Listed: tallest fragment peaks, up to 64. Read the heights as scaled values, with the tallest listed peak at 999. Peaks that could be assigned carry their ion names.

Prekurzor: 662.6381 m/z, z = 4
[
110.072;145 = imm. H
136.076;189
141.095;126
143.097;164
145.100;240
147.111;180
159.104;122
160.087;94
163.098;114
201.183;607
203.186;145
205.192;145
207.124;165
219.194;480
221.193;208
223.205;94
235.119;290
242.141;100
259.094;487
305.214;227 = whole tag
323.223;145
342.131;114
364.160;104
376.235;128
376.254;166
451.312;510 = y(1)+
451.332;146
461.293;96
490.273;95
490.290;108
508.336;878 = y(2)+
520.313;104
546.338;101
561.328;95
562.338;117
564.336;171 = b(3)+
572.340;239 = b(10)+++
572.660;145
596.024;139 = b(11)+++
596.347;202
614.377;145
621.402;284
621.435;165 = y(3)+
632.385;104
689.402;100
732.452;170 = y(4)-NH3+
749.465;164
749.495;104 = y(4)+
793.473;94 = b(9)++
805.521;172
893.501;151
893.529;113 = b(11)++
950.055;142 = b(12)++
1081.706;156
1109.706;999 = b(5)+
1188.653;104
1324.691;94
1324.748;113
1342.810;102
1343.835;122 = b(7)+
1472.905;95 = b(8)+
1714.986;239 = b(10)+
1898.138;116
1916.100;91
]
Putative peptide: [iTRAQ8plex]-GTTLK[iTRAQ8plex]PHELEALQLGK[iTRAQ8plex], probability 99%
Mass error: -22.8 ppm
Explained intensity: 37%
Bonds covered: 11 of 15
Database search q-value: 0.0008
Neutral mass: 2646.523 Da
Residues the ladder does not order: G1-T3, L4-K5, P6-H7

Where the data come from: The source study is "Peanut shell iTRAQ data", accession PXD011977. The sample material stems from Arachis hypogaea. Sample conditions: run type: fraction series; material: shell; extract: high-pH reversed-phase peptide fraction; itraq channels: mixed treatment conditions. The digestion used trypsin. Instrument = TripleTOF 5600.